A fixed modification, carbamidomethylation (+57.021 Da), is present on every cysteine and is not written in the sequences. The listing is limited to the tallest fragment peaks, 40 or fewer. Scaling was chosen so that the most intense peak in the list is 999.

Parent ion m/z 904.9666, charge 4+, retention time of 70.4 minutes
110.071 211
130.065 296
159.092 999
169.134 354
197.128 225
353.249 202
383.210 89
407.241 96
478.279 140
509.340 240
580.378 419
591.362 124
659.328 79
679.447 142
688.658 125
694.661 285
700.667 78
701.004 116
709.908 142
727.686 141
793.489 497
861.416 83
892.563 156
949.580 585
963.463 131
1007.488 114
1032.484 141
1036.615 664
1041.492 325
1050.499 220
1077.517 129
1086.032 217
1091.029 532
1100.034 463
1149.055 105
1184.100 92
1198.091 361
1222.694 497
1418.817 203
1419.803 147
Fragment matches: {"353.249": "y3 +SLK[Label:13C(6)]", "509.340": "y5 +GV", "580.378": "y6 +A", "679.447": "y7 +V", "793.489": "y8 +N", "892.563": "y9 +V", "949.580": "y10 +G", "1036.615": "y11 +S", "1222.694": "y12 +W", "1418.817": "y14 +PV", "709.908": "y14++", "407.241": "b4", "478.279": "b5 +A", "591.362": "b6 +L", "659.328": "b12++", "963.463": "b18++", "1050.499": "b20++ +SS", "700.667": "b20+++", "1100.034": "b21++ +V", "1198.091": "b23++ +PV", "1041.492": "b20-H2O++", "1091.029": "b21-H2O++", "169.134": "internal-VP-CO", "197.128": "internal-VP", "383.210": "internal-PVW", "110.071": "H immonium", "159.092": "W immonium", "701.004": "b20+++ isotope"}
Peptide: LGVHALSCHGWVLGEHGDSSVPVWSGVNVAGVSLK[Label:13C(6)]
Estimated probability: 90%
Calculated mass: 3615.8352 Da; Share of listed intensity explained: 82%; Bond coverage: 16 of 34; Residues the ladder does not order: L1-H4, S7-V12, L13-D18, P22-V23, G31-V32, S33-K35

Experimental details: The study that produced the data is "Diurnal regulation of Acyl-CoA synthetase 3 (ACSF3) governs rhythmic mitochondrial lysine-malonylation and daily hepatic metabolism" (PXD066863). Sample source (organism): Mus musculus. Conditions of this sample: material: liver; genotype: Acsf3 knockdown (sh-Acsf3); time: 21 hour; extract: anti-malonyl-lysine antibody enrichment; spike-in: heavy SILAC liver reference mix. Proteins were proteolysed with trypsin. Recorded with HCD fragmentation (instrument: Orbitrap Exploris 480).